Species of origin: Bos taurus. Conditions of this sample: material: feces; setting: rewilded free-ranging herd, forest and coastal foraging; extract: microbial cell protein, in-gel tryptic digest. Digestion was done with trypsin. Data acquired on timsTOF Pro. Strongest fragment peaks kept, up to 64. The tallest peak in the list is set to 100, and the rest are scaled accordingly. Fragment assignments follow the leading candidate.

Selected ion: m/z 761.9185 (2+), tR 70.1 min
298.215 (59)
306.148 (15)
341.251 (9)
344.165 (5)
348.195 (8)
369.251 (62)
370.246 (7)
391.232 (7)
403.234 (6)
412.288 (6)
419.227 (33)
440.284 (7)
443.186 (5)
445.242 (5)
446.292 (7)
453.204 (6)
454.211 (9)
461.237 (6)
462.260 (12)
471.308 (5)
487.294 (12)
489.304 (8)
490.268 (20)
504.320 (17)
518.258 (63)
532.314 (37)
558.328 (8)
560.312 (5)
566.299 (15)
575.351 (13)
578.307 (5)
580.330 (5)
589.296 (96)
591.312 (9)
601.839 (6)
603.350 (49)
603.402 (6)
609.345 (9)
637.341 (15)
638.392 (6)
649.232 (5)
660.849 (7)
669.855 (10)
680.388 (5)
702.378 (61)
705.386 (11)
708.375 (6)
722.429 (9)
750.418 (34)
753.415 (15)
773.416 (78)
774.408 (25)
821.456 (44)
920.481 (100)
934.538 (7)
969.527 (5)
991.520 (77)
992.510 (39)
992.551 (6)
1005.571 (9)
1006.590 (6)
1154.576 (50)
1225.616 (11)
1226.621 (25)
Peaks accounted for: y4 = 461.237, y5 +G = 518.258, y6 +A = 589.296, y7 +L = 702.378, y8 +A = 773.416, y9 +F = 920.481, y10 +A = 991.520, y11 +Y = 1154.576, y12 +A = 1225.616, y13²⁺ +L = 669.855, b3 +ALL = 298.215, b4 +A = 369.251, b5 +Y = 532.314, b6 +A = 603.350, b7 +F = 750.418, b8 +A = 821.456, b9 +L = 934.538, b10 +A = 1005.571, y13-H2O²⁺ = 660.849, a5 = 504.320, a7 = 722.429, precursor-NH3²⁺ = 753.415, internal LAY = 348.195, internal AFAL = 403.234, internal LAYA = 419.227
Peptide candidates:
- ALLAYAFALAGDQAK - 99%
Modifications: none | Molecular formula: C71H111N17O20 | Matched intensity: 71% | Backbone bonds with an ion: 10 of 14 | Protein match: Pregnancy zone protein (LOC506828, F1MJK3) | Residues: 1162-1176 | Organism: Bos taurus | Observed mass: 1521.822 Da | Residues whose order the peaks leave open: A1-L2, D12-K15